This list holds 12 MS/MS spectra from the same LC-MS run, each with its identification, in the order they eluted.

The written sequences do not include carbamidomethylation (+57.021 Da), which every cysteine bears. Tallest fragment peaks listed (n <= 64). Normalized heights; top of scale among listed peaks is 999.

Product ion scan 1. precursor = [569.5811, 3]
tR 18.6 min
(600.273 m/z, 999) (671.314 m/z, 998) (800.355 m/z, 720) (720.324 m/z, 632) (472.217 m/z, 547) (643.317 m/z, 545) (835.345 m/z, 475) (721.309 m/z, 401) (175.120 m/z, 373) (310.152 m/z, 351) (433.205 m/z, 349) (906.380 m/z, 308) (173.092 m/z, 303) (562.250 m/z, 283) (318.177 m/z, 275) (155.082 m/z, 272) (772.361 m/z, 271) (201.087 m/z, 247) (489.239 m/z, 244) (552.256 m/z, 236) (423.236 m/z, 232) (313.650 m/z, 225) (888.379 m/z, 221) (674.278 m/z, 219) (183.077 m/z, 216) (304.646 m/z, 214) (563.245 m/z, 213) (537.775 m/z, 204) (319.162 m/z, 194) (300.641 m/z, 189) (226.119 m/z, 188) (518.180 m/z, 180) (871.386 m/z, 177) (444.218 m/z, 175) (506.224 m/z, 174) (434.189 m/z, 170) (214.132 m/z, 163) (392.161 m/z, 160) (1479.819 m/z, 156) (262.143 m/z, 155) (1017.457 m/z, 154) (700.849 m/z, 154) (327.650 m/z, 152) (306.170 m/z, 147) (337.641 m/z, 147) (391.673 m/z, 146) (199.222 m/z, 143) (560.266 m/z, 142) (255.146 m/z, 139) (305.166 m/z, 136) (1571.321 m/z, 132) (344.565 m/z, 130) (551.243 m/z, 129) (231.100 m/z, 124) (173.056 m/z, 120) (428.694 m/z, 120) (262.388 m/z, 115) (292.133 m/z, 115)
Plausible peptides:
1) GREEQAEADGTEDGDK	90%
Fragment ions:
600.273 → b5
671.314 → b6
800.355 → b7
472.217 → b4
643.317 → a6
721.309 → y7
772.361 → a7
319.162 → y3
300.641 → b5++
871.386 → b8
444.218 → a4
434.189 → y4
214.132 → b2
392.161 → b7-NH3++
262.143 → y2
327.650 → b6-NH3++
391.673 → b7-H2O++
292.133 → b5-NH3++

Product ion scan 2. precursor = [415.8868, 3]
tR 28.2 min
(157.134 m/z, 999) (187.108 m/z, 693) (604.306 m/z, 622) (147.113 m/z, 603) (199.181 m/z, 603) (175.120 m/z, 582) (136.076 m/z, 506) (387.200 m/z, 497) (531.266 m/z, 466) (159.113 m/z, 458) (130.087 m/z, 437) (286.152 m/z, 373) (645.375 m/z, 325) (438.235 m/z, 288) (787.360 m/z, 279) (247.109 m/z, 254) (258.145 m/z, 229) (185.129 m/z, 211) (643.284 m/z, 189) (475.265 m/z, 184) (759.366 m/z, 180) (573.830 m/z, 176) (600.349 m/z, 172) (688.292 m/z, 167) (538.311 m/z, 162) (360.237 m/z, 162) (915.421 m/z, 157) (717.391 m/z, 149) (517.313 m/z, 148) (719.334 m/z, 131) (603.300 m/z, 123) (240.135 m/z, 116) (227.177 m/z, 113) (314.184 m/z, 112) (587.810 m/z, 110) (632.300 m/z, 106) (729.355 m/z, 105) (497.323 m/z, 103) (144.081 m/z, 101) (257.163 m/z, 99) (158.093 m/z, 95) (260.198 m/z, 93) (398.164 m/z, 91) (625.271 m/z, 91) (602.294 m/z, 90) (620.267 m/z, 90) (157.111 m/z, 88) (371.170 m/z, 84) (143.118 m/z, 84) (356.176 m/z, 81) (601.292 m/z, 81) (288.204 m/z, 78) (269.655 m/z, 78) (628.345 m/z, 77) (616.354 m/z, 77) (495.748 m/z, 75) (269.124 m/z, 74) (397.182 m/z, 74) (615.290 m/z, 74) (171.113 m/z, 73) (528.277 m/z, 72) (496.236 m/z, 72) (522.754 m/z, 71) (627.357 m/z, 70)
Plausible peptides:
1) ALADERESVQK	99%
Fragment ions:
157.134 → a2
147.113 → y1
531.266 → y9++
130.087 → y1-NH3
438.235 → y7++
258.145 → y2-NH3
185.129 → b2
587.810 → y10++
257.163 → y2-H2O
495.748 → y8++
522.754 → y9-NH3++

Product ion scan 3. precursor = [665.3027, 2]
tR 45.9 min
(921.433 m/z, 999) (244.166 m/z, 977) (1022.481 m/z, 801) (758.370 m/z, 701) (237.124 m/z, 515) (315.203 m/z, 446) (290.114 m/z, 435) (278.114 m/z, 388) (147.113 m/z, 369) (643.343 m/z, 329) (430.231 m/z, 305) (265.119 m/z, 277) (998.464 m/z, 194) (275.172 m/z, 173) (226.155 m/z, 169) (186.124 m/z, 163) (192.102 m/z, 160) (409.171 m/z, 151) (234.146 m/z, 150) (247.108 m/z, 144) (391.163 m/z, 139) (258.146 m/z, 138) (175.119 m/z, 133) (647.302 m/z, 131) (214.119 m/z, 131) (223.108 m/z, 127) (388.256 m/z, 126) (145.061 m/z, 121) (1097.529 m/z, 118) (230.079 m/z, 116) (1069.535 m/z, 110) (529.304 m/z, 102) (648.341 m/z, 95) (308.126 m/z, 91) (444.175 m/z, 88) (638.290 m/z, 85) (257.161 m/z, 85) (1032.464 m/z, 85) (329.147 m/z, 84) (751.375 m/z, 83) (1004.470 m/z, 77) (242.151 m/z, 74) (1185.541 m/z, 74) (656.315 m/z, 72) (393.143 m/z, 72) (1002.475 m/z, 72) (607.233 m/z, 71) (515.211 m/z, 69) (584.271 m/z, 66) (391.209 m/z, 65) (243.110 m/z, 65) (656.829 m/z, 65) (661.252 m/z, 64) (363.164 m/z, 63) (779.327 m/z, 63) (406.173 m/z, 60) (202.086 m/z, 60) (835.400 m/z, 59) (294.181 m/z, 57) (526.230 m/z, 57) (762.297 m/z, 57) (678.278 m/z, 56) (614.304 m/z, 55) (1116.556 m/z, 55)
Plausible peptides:
1) GSYTYDNVDAPK	99%
Fragment ions:
921.433 → y8
244.166 → y2
1022.481 → y9
758.370 → y7
237.124 → int. YT-CO
315.203 → y3
290.114 → b3-H2O
147.113 → y1
643.343 → y6
430.231 → y4
265.119 → int. YT
226.155 → y2-H2O
186.124 → int. NV-CO
409.171 → b4
247.108 → int. YT-H2O
391.163 → b4-H2O
214.119 → int. NV
145.061 → b2
230.079 → int. DN
529.304 → y5
308.126 → b3
444.175 → int. DNVD
329.147 → int. DNV
1004.470 → y9-H2O
1185.541 → y10
393.143 → int. YDN
584.271 → y10-H2O++

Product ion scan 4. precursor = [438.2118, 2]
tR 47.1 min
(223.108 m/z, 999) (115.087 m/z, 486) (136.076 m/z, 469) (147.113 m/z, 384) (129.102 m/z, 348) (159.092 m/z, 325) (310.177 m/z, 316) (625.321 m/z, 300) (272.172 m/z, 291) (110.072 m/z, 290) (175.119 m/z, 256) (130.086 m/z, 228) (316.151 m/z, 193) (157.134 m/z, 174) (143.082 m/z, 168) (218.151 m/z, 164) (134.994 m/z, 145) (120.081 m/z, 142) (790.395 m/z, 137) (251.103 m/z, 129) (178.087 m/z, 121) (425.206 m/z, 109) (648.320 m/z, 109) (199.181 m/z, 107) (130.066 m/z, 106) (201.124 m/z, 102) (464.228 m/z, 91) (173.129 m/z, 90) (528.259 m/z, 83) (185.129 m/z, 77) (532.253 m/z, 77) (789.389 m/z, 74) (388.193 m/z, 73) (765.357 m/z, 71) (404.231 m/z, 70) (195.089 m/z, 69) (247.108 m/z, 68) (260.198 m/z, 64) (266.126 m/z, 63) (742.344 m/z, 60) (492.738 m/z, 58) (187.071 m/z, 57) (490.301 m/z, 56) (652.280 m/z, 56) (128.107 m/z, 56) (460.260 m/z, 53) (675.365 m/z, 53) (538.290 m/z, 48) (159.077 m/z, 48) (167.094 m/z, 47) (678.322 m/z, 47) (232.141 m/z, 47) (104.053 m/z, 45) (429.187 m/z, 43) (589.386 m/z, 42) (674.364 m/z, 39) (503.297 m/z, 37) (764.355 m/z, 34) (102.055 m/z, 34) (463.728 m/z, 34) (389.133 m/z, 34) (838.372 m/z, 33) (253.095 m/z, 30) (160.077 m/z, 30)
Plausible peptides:
1) SYSLDYK	99%
Fragment ions:
223.108 → a2
136.076 → imm(Y)
147.113 → y1
129.102 → y1-H2O
310.177 → y2
625.321 → y5
130.086 → y1-NH3
316.151 → int. SLD
251.103 → b2
425.206 → y3
538.290 → y4
Probable second peptide in the scan: AAIAGHDGNVWAK, charge 3, m/z 437.23; its peaks: b2 143.082, y2 218.151, y3 404.231, y4 503.297, y6 674.364, y7 789.389

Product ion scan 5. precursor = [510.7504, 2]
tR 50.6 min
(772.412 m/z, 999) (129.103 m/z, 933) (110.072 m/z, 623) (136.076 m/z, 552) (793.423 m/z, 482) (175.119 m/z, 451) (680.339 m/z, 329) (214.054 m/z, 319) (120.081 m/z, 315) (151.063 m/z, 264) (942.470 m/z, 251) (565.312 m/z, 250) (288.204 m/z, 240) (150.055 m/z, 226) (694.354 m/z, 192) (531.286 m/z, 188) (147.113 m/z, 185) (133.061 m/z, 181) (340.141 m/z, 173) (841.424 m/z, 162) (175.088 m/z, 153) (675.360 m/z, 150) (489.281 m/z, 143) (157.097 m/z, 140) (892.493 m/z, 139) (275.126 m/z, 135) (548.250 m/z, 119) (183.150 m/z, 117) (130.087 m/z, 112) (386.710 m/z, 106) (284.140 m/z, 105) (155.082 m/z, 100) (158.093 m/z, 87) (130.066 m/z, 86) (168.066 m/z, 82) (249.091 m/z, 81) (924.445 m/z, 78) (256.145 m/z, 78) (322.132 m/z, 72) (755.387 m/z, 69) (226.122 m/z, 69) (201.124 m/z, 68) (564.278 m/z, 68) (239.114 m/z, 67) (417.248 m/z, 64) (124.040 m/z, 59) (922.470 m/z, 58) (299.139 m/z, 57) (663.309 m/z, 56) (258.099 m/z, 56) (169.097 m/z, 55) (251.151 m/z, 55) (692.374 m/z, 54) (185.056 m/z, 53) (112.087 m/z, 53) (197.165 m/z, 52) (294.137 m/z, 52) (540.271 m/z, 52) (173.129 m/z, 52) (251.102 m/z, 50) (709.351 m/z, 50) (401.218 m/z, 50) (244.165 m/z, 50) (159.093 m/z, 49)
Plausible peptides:
1) TM[+15.9949]PWLNSR	98%
Fragment ions:
772.412 → y6
175.119 → y1
675.360 → y5
489.281 → y4
386.710 → y6++
158.093 → y1-NH3
249.091 → b2
755.387 → y6-NH3
112.087 → imm(R-NH3)
159.093 → imm(W)

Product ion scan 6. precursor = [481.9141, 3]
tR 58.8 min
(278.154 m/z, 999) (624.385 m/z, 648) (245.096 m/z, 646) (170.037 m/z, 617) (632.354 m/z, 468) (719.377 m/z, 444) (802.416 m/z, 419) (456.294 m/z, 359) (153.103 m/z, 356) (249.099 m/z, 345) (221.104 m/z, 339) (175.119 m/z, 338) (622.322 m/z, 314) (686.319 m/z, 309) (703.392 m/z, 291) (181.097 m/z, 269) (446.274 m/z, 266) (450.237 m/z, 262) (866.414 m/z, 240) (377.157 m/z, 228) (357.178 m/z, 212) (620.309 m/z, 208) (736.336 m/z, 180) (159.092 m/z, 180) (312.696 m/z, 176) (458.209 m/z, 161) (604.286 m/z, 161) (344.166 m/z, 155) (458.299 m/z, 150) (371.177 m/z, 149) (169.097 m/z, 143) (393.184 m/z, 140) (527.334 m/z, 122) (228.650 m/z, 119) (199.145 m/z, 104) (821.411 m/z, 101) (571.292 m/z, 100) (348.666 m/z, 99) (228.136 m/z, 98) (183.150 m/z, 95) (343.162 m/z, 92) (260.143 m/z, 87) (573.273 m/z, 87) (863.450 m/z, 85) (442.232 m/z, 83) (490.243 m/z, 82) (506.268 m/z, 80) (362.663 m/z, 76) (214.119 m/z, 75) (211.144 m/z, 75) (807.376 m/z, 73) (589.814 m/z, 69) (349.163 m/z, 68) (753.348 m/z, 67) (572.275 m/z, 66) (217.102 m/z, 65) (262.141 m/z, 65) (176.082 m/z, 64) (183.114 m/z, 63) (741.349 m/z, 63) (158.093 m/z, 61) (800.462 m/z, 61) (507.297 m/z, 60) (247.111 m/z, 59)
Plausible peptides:
1) [-17.0265]-QHQLNHAWSALR	99%
Fragment ions:
632.354 → y5
249.099 → b2
221.104 → a2
175.119 → y1
703.392 → y6
446.274 → y4
377.157 → b3
159.092 → imm(W)
604.286 → b5
371.177 → b6++
490.243 → b4
362.663 → b6-NH3++
589.814 → y10-NH3++
349.163 → a3
741.349 → b6
158.093 → y1-NH3

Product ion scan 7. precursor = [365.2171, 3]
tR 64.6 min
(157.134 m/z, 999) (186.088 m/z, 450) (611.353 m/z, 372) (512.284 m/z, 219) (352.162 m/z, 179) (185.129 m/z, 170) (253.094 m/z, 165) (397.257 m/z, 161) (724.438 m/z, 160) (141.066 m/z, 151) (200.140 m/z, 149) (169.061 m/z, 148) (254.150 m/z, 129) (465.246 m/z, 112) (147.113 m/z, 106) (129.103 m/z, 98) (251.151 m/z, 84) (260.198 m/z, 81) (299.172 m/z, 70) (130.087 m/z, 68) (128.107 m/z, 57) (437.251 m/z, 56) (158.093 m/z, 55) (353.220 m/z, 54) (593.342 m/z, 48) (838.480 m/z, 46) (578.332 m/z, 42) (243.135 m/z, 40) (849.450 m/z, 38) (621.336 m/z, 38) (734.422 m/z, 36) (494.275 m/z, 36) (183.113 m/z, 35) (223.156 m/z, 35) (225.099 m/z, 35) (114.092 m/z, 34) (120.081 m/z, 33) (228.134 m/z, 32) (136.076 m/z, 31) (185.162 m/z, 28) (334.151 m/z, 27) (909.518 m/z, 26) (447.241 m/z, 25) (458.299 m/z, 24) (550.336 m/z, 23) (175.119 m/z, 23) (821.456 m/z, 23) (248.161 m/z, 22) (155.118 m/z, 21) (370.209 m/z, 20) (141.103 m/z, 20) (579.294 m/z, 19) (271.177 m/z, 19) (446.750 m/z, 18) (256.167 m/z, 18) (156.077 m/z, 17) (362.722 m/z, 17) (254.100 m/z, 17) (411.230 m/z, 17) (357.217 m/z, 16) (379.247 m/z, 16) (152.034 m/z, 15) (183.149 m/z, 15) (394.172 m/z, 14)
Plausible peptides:
1) AIANIVDHLK	99%
Fragment ions:
157.134 → a2
186.088 → int. AN
611.353 → y5
512.284 → y4
352.162 → int. VDH
185.129 → b2
253.094 → int. DH
397.257 → y3
724.438 → y6
200.140 → int. NI-CO
465.246 → int. IVDH
147.113 → y1
129.103 → y1-H2O
251.151 → int. HL
260.198 → y2
299.172 → int. IAN
130.087 → y1-NH3
158.093 → int. AN-CO
593.342 → y5-H2O
838.480 → y7
494.275 → y4-H2O
223.156 → int. HL-CO
225.099 → int. DH-CO
228.134 → int. NI
909.518 → y8
821.456 → y7-NH3
370.209 → b4
446.750 → y8-NH3++
256.167 → b3
362.722 → y6++
411.230 → y7-NH3++
379.247 → y3-H2O

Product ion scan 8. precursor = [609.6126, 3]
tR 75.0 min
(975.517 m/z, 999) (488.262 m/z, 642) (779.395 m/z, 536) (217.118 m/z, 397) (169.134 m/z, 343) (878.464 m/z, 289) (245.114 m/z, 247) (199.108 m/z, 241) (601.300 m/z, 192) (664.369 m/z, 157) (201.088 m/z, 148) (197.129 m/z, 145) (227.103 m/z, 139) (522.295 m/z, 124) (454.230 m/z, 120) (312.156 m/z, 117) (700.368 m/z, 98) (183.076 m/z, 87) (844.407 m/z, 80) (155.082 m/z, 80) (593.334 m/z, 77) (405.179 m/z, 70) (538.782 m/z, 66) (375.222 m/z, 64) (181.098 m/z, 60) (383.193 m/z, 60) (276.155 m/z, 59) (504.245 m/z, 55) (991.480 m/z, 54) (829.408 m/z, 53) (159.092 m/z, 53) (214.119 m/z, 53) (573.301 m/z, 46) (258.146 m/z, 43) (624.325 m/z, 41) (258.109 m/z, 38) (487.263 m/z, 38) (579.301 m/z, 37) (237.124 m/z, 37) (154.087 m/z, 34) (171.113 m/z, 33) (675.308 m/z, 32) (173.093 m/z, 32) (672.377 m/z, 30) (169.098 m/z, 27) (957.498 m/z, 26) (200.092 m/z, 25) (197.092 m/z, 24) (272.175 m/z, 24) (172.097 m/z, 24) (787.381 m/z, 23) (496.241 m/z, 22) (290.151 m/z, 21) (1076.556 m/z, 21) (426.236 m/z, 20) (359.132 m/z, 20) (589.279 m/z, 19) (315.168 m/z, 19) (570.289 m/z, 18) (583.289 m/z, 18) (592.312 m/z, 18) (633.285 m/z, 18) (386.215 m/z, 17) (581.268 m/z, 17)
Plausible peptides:
1) VNTYGDWFGYHTNPR	90%
Fragment ions:
844.407 → y7
991.480 → y8
159.092 → imm(W)
214.119 → b2
624.325 → y5
487.263 → y4
675.308 → y11++
197.092 → b2-NH3
272.175 → y2
787.381 → y6
496.241 → y8++
589.279 → y9++
315.168 → b3
386.215 → y3

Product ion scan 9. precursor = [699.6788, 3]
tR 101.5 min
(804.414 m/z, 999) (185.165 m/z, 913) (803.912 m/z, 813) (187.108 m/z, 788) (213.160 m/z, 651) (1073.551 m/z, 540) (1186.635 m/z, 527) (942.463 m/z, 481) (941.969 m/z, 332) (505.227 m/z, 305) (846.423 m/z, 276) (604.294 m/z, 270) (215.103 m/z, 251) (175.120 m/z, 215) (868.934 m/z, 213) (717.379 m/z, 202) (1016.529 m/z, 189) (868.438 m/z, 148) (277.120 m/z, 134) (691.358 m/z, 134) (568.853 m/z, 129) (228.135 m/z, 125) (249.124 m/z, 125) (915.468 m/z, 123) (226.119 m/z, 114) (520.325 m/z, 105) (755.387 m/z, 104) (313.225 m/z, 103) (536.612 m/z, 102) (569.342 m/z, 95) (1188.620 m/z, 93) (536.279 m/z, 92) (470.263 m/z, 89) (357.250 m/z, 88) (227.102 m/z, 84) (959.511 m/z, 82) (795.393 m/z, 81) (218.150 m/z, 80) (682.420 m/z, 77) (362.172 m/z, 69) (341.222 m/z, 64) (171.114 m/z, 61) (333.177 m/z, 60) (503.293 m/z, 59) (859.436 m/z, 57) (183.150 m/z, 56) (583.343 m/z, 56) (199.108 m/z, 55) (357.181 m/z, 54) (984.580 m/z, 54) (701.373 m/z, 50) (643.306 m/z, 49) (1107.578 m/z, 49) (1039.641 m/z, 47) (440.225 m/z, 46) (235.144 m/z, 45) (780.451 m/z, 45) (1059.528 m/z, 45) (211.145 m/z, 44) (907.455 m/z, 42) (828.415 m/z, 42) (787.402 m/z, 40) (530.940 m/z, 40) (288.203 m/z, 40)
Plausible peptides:
1) DVFEPQFYRPWENTLR	99%
Fragment ions:
804.414 → y12++ 13C
803.912 → y12++
187.108 → a2
942.463 → y14++ 13C
941.969 → y14++
215.103 → b2
175.120 → y1
868.934 → y13++ 13C
868.438 → y13++
691.358 → y10++
915.468 → y7
755.387 → y11++
795.393 → y12-NH3++
362.172 → b3
503.293 → y4
859.436 → y13-H2O++
288.203 → y2
Probable second peptide in the scan: LVLGGLEIVGDDAK, charge 2, m/z 699.89; its peaks: b2 213.160, y2 218.150, y3 333.177, y5 505.227, y6 604.294, b7 682.420, y7 717.379, y8 846.423, y9 959.511, y10 1016.529, y11 1073.551, y12 1186.635

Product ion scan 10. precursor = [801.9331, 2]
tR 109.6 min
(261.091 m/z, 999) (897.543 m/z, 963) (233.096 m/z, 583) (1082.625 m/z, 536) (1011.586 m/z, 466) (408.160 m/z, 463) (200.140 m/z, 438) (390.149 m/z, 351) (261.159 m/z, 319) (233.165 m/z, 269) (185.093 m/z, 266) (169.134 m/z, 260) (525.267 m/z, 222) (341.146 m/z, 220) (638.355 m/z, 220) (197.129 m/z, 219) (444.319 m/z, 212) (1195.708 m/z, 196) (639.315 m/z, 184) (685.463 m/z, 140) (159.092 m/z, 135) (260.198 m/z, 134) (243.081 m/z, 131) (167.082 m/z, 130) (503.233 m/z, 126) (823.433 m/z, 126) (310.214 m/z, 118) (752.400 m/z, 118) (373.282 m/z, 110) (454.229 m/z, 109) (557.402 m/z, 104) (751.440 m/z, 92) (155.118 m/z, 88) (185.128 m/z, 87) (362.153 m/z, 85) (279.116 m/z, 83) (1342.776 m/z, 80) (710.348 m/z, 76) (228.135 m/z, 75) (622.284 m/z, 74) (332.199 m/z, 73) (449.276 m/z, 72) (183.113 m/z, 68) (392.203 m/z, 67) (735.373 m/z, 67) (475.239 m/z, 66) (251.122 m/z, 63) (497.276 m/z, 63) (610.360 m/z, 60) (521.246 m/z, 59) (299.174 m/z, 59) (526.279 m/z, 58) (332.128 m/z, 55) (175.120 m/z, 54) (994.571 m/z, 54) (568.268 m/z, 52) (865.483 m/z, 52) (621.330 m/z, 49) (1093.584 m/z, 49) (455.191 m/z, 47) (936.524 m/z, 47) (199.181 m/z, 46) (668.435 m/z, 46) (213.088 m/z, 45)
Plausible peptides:
1) EMFLANPDQLALLK	99%
Fragment ions:
261.091 → b2
897.543 → y8
233.096 → a2
1082.625 → y10
1011.586 → y9
408.160 → b3
390.149 → b3-H2O
261.159 → int. FL
233.165 → int. FL-CO
185.093 → int. PD-CO
525.267 → int. PDQLA
341.146 → int. PDQ
638.355 → int. PDQLAL
444.319 → y4
1195.708 → y11
685.463 → y6
260.198 → y2
243.081 → b2-H2O
503.233 → b4-H2O
373.282 → y3
454.229 → int. PDQL
557.402 → y5
185.128 → int. LA
279.116 → int. MF
1342.776 → y12
332.199 → int. FLA
449.276 → y8++
392.203 → int. MFL
251.122 → int. MF-CO
521.246 → b4
299.174 → int. LAN
455.191 → int. NPDQ
668.435 → y6-NH3
213.088 → int. PD

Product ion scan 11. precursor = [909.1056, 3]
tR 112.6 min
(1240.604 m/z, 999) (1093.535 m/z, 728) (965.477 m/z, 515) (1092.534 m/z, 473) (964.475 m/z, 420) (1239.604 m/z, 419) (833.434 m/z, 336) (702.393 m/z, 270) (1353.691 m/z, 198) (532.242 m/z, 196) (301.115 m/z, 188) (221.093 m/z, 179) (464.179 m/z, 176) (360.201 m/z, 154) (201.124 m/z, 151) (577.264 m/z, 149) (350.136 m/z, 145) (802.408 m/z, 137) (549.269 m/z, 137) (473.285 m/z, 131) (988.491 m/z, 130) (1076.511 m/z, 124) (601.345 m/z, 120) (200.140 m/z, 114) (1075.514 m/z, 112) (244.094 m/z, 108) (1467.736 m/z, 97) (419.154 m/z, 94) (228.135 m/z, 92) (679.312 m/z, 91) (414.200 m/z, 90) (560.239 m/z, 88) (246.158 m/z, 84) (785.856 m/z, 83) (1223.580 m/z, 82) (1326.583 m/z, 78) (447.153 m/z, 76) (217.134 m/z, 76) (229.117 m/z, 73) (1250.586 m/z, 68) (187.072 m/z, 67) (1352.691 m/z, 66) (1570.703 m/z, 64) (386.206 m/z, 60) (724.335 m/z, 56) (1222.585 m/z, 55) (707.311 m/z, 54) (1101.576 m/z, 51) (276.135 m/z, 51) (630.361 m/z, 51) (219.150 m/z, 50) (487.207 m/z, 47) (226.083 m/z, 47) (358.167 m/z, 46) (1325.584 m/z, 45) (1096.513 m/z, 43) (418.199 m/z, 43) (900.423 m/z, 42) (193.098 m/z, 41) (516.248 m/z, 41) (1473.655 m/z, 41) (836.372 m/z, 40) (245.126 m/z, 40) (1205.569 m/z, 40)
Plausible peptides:
1) DLEEWVEATHNTAQLWGDVNLER	90%
Fragment ions:
201.124 → a2
802.408 → y7
988.491 → y8
229.117 → b2
1101.576 → y9
630.361 → y5
487.207 → b4
358.167 → b3

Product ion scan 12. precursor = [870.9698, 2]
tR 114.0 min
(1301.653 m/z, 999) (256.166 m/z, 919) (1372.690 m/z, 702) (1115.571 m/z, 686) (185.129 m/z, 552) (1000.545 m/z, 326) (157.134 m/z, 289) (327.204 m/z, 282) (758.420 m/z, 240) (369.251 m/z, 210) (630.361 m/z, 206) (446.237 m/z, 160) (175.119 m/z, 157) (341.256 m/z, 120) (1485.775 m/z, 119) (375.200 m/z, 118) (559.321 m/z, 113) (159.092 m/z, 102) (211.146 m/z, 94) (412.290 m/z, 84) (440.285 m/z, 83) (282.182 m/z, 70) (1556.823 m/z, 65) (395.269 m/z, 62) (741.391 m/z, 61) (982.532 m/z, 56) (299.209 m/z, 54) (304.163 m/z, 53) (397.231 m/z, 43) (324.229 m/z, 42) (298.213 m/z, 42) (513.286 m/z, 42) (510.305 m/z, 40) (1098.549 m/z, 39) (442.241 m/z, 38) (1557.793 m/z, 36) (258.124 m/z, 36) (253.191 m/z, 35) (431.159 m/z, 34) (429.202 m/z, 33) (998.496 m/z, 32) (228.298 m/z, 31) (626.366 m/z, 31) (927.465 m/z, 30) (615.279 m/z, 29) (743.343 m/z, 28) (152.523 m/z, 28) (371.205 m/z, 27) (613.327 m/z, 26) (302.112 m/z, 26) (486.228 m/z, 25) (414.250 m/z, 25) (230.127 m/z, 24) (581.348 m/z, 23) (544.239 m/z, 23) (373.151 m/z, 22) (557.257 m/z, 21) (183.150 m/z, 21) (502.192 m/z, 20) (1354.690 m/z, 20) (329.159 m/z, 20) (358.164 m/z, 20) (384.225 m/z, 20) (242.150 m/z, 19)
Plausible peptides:
1) ALALAWDELQALAAER	99%
Fragment ions:
1301.653 → y11
256.166 → b3
1372.690 → y12
1115.571 → y10
185.129 → b2
1000.545 → y9
157.134 → a2
327.204 → int. ALAA
758.420 → y7
369.251 → b4
630.361 → y6
446.237 → y4
175.119 → y1
341.256 → a4
1485.775 → y13
375.200 → y3
559.321 → y5
159.092 → imm(W)
412.290 → a5
440.285 → b5
1556.823 → y14
741.391 → b7
982.532 → y9-H2O
304.163 → y2
298.213 → int. LAL
1098.549 → y10-NH3
258.124 → int. AW
431.159 → int. WDE
626.366 → b6
613.327 → y6-NH3
302.112 → int. WD
230.127 → int. AW-CO
544.239 → int. WDEL
373.151 → int. AWD
502.192 → int. AWDE
1354.690 → y12-H2O
358.164 → int. DEL
384.225 → int. QALA
242.150 → int. LQ

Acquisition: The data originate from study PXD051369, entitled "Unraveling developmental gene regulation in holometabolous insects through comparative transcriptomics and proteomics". The sample material stems from Bombyx mori. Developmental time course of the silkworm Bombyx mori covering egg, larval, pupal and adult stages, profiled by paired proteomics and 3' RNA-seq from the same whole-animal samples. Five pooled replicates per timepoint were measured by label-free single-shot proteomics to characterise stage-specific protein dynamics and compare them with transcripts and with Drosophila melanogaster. The sample: material: whole animal; time: pupa, day 3 post-pupation; stage: pupa. Protein digestion was performed with trypsin. Acquired on Orbitrap Exploris 480 with HCD.